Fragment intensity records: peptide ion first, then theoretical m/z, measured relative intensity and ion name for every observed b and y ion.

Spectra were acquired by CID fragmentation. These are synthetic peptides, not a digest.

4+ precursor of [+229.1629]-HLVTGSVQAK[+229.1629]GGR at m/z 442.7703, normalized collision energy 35
175.119[1.00] y(1)
240.660[7.00] b(2) 2+
289.162[2.00] y(3)
290.194[23.00] b(3) 2+
315.533[2.00] y(7) 3+
323.714[2.00] y(4) 2+
340.718[9.00] b(4) 2+
359.232[7.00] y(5) 2+
367.229[18.99] b(1)
369.229[4.00] b(5) 2+
397.233[13.00] y(10) 3+
412.745[2.00] b(6) 2+
423.261[18.99] y(6) 2+
430.256[6.00] y(11) 3+
462.279[9.00] b(7) 2+
467.951[1.00] y(12) 3+
472.796[7.00] y(7) 2+
480.313[32.01] b(2)
512.980[1.00] b(11) 3+
516.312[13.00] y(8) 2+
526.309[2.00] b(8) 2+
531.987[2.00] b(12) 3+
544.822[43.99] y(9) 2+
579.382[9.00] b(3)
595.346[100.00] y(10) 2+
644.880[7.00] y(11) 2+

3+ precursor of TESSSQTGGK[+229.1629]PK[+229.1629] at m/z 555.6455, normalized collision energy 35
231.098[6.00] b(2)
318.130[2.00] b(3)
376.276[1.00] y(1)
415.797[4.00] y(3) 2+
444.308[9.00] y(4) 2+
473.328[100.00] y(2)
492.194[1.00] b(5)
523.342[17.00] y(6) 2+
587.371[35.01] y(7) 2+
596.804[52.00] b(10) 2+
620.252[2.00] b(6)
630.887[14.00] y(8) 2+
674.403[8.00] y(9) 2+
717.919[58.01] y(10) 2+
721.300[2.00] b(7)

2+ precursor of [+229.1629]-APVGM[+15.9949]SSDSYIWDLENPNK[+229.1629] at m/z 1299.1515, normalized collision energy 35
376.276[6.25] y(1)
497.328[12.50] b(3)
554.350[6.25] b(4)
587.371[87.50] y(3)
701.385[62.50] b(5)
830.457[25.00] y(5)
943.541[100.00] y(6)
990.476[43.75] b(8)
1058.568[37.50] y(7)
1149.052[12.50] y(18) 2+
1240.572[12.50] b(10)
1244.647[68.75] y(8)
1353.656[25.00] b(11)
1357.731[25.00] y(9)
1520.795[12.50] y(10)
1539.735[12.50] b(12)
1607.827[68.75] y(11)
1654.762[37.50] b(13)
1767.846[6.25] b(14)
1896.889[25.00] b(15)

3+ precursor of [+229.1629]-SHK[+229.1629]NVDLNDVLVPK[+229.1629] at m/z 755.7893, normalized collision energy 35
317.202[2.00] b(1)
376.276[14.00] y(1)
406.263[3.00] b(3) 2+
454.261[1.00] b(2)
463.285[5.00] b(4) 2+
473.328[100.00] y(2)
512.819[5.00] b(5) 2+
570.332[74.02] b(6) 2+
572.397[17.00] y(3)
626.874[7.00] b(7) 2+
670.903[2.00] y(10) 2+
683.896[18.99] b(8) 2+
685.481[22.00] y(4)
727.924[6.00] y(11) 2+
741.409[60.01] b(9) 2+
784.549[15.00] y(5)
790.943[71.00] b(10) 2+
811.519[1.00] b(3)
847.486[83.98] b(11) 2+
897.020[100.00] b(12) 2+
899.576[5.00] y(6)
906.553[2.00] y(12) 2+
925.562[1.00] b(4)
945.546[2.00] b(13) 2+
975.083[3.00] y(13) 2+
1013.619[4.00] y(7)
1024.630[1.00] b(5)
1126.703[11.00] y(8)
1139.657[2.00] b(6)
1241.730[2.00] y(9)